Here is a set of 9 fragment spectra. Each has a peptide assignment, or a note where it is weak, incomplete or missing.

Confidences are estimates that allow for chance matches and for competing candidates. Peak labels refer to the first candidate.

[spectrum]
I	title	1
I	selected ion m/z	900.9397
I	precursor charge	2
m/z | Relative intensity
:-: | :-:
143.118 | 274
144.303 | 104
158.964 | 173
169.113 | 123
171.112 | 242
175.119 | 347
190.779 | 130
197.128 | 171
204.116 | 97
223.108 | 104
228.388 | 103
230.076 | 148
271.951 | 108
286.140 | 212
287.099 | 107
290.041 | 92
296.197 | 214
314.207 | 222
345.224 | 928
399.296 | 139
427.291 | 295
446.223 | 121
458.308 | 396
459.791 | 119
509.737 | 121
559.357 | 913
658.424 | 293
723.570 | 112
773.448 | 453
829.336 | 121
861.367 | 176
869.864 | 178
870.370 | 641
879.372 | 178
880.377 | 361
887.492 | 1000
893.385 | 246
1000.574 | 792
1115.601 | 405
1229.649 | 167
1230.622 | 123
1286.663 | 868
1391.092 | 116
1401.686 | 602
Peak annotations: 887.492 y8, 345.224 y3, 559.357 y5, 1286.663 y12, 1000.574 y9, 1401.686 y13, 773.448 y7, 1115.601 y10, 458.308 y4, 175.119 y1, 658.424 y6, 143.118 a2, 171.112 b2, 314.207 internal VTI, 296.197 internal VTI-H2O, 286.140 b3, 1229.649 y11, 230.076 internal DN, 287.099 internal NN[Deamidated]G
Ranked matches:
#1 VADNN[Deamidated]GNDLNDVTIGLR [90%]

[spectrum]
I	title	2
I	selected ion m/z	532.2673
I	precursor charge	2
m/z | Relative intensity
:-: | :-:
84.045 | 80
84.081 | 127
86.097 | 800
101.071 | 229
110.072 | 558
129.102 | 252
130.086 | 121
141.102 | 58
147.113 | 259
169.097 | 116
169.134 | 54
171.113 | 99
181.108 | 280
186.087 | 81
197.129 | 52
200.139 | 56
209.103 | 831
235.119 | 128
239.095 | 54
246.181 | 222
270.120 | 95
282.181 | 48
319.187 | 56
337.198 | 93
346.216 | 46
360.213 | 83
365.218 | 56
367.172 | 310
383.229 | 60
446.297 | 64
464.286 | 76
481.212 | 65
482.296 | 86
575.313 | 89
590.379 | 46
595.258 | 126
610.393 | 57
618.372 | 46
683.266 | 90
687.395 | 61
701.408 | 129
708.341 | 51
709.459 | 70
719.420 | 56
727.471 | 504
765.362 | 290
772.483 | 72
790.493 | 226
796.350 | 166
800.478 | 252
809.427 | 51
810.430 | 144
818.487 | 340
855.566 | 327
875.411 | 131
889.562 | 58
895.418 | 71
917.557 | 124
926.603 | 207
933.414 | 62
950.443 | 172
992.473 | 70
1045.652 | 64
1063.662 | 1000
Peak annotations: 86.097 imm(L/I), 110.072 imm(H), 367.172 y3, 765.362 y7, 101.071 imm(Q), 950.443 y9, 595.258 y5, 171.113 b2, 270.120 y2, 84.045 imm(Q-NH3), 481.212 y4, 933.414 y9-NH3, 708.341 y6
Ranked matches:
#1 IGQGLNNPHN [99%]

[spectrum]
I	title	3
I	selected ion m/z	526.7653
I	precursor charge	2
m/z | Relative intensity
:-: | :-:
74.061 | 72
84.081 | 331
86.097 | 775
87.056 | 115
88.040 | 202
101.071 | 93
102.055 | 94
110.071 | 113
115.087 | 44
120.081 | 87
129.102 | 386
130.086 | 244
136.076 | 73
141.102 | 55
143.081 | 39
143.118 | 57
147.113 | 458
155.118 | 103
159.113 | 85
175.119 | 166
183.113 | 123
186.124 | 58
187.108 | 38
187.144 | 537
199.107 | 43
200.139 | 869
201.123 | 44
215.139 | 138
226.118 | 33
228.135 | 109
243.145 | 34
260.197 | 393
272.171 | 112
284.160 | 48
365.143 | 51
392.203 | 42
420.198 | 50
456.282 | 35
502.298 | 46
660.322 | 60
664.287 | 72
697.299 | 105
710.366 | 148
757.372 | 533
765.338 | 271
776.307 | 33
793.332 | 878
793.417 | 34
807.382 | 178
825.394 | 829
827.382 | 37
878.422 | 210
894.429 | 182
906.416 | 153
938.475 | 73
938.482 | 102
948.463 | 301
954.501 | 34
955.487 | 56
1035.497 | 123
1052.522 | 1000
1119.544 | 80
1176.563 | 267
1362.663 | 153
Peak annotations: 1052.522 prec, 793.332 b7, 200.139 a2, 825.394 y7, 86.097 imm(L/I), 147.113 y1, 260.197 y2, 129.102 y1-H2O, 84.081 imm(K-NH3), 765.338 a7, 130.086 y1-NH3, 878.422 a8, 88.040 imm(D), 807.382 y7-H2O, 906.416 b8, 710.366 y6, 87.056 a1, 228.135 b2, 938.482 y8, 102.055 imm(E), 664.287 b6, 776.307 b7-NH3
Ranked matches:
#1 NIDEVAELK, carrying a sodium ion in place of a proton (+21.982 Da) at an undetermined site [90%]

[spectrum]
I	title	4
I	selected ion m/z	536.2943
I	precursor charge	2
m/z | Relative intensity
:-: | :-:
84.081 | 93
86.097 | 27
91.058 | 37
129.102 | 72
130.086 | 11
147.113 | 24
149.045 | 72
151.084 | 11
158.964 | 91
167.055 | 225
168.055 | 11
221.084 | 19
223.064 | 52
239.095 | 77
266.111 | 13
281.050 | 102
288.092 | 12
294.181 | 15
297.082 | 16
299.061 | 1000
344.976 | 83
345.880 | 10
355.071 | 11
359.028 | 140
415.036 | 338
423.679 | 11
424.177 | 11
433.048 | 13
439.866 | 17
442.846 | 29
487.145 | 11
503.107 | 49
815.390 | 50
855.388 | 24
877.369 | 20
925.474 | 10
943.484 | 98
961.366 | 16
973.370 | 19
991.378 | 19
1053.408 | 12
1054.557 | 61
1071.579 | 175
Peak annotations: 1071.579 prec, 943.484 y7, 84.081 imm(K-NH3), 129.102 y1-H2O, 815.390 y6, 86.097 imm(L/I), 147.113 y1, 294.181 y2, 130.086 y1-NH3, 925.474 b7
Ranked matches:
#1 KKQEEIFK with a sodium ion in place of a proton (+21.982 Da) (unlocalised) [40%]

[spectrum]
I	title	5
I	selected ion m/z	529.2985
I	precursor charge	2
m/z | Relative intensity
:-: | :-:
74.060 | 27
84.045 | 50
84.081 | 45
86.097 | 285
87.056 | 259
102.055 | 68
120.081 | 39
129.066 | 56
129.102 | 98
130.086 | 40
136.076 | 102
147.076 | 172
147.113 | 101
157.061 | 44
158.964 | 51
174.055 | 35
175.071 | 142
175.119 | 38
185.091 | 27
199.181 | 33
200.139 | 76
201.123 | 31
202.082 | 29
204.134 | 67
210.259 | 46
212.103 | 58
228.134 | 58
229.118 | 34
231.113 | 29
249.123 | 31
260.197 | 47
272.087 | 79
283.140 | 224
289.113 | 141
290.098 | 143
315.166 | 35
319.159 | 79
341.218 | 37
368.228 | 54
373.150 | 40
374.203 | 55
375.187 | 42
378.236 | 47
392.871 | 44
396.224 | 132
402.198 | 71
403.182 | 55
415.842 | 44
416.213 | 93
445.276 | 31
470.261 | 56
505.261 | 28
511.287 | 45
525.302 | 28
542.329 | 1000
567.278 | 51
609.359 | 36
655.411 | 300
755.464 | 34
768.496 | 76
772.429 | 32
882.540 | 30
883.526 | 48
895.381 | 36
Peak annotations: 542.329 y5, 655.411 y6, 86.097 imm(L/I), 87.056 imm(N), 283.140 internal PNA, 147.076 a2, 290.098 b3, 175.071 b2, 396.224 internal IPNA, 147.113 y1, 129.102 y1-H2O, 272.087 b3-H2O, 768.496 y7, 212.103 internal PN, 403.182 b4, 883.526 y8, 260.197 y2, 84.081 imm(K-NH3), 157.061 b2-H2O, 375.187 a4, 130.086 y1-NH3, 229.118 internal N[Deamidated]L, 445.276 y4, 201.123 internal N[Deamidated]L-CO, 525.302 y5-NH3
Ranked matches:
#1 SSN[Deamidated]LIPNALK [99%]

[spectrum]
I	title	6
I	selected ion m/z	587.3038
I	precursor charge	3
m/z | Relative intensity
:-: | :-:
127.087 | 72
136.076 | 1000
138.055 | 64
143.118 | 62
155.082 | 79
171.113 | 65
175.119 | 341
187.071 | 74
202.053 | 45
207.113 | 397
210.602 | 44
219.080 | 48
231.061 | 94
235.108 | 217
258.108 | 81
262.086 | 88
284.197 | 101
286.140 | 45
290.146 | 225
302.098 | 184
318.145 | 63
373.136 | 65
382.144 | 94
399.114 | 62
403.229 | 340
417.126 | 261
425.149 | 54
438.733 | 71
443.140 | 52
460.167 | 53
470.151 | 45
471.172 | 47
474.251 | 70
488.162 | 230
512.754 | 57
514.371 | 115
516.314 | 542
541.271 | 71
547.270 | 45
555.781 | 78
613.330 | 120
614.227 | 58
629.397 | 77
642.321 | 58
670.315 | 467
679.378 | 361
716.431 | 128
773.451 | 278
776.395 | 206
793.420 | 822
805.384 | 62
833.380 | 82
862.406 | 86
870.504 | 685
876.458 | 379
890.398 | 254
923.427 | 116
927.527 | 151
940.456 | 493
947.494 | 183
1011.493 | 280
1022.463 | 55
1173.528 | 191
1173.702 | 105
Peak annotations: 136.076 imm(Y), 870.504 y8, 670.315 b6, 175.119 y1, 773.451 y7, 890.398 b8, 927.527 y9, 716.431 y6, 514.371 y4, 862.406 a8, 833.380 b7, 629.397 y5, 541.271 b5, 318.145 internal YGP, 805.384 a7, 642.321 a6
Ranked matches:
#1 DRTPAEYGPGSDLLLR [99%]

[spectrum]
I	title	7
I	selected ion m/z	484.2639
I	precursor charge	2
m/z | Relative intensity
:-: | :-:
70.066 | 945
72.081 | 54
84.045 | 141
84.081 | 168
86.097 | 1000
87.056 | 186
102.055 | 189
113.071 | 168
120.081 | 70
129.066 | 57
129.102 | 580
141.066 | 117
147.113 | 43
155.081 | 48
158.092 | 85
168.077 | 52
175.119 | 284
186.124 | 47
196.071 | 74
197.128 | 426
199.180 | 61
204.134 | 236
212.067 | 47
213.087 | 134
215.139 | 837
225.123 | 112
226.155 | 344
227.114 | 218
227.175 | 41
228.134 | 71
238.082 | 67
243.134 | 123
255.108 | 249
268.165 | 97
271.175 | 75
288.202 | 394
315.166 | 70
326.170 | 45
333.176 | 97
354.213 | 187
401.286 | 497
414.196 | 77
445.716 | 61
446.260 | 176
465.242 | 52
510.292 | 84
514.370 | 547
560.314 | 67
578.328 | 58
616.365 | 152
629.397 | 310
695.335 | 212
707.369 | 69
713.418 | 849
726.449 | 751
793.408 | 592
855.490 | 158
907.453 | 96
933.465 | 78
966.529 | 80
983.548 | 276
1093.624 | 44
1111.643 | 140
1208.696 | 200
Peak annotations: 86.097 imm(L/I), 70.066 imm(P), 713.418 y7, 129.102 y1-H2O, 255.108 b2, 204.134 y2, 227.114 a2, 102.055 imm(E), 87.056 imm(N), 446.260 y4, 84.081 imm(K-NH3), 113.071 a1, 616.365 y6, 84.045 imm(E-H2O), 141.066 b1, 333.176 y3, 268.165 internal PGI, 510.292 internal PGILE, 315.166 y3-H2O, 238.082 b2-NH3, 186.124 y2-H2O, 147.113 y1
Ranked matches:
#1 [Delta:H(2)C(2)]-NNPGILEGK [85%]

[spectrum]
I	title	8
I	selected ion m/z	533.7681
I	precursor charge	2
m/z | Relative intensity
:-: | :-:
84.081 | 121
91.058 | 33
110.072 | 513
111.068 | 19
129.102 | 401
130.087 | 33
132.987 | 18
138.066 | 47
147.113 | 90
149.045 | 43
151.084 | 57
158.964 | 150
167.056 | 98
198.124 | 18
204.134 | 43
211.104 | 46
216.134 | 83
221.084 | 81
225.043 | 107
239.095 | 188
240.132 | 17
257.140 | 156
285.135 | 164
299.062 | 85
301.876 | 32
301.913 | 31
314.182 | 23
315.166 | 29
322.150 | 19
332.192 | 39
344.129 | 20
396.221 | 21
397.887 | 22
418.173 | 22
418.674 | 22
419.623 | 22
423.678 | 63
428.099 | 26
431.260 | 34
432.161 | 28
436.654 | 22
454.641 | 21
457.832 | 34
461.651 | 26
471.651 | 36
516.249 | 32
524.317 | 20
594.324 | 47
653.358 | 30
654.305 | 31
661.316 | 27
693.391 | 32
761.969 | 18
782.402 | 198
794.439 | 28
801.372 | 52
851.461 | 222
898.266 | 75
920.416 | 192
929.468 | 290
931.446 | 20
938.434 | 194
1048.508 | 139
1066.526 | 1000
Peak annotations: 1066.526 prec, 110.072 imm(H), 129.102 y1-H2O, 929.468 y7, 782.402 y6, 920.416 b7, 285.135 b2, 257.140 a2, 84.081 imm(K-NH3), 147.113 y1, 130.087 y1-NH3, 653.358 y5
Ranked matches:
#1 HFEELNKK with a sodium ion in place of a proton (+21.982 Da); the site is not settled [90%]

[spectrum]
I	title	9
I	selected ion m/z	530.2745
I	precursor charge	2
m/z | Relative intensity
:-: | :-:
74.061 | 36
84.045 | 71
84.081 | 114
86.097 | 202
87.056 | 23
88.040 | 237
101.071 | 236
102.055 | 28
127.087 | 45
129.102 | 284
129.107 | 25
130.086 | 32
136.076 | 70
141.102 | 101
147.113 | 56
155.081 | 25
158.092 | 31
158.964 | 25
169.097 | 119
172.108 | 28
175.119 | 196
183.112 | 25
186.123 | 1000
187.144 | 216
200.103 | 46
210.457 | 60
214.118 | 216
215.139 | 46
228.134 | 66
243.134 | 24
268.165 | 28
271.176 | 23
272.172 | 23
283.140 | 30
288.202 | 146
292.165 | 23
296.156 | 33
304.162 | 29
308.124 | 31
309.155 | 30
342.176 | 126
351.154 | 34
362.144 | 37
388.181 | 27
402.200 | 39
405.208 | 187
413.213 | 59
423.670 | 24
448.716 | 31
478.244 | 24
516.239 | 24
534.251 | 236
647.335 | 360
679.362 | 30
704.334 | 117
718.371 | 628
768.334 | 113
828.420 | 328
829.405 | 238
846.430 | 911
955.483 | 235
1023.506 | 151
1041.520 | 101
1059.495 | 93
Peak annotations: 186.123 a2, 846.430 y7, 718.371 y6, 647.335 y5, 828.420 y7-H2O, 829.405 y7-NH3, 101.071 imm(Q), 534.251 y4, 214.118 b2, 86.097 imm(L/I), 175.119 y1, 405.208 y3, 342.176 b3, 84.045 imm(E-H2O), 228.134 internal VQ, 413.213 b4, 215.139 internal IE-CO, 200.103 internal QA, 74.061 imm(T), 158.092 y1-NH3, 304.162 y2, 172.108 internal QA-CO, 102.055 imm(E), 388.181 y3-NH3, 516.239 y4-H2O, 243.134 internal IE, 87.056 a1
Ranked matches:
#1 NVQAIETER [99%]

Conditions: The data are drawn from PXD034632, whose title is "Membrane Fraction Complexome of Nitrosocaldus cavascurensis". Organism(s): Candidatus Nitrosocaldus cavascurensis. Enzymatic digestion was performed using trypsin. Data acquired on Q Exactive HF. These are deconvoluted peaks, so an ion of higher charge, the precursor included, can appear at its 1+ m/z.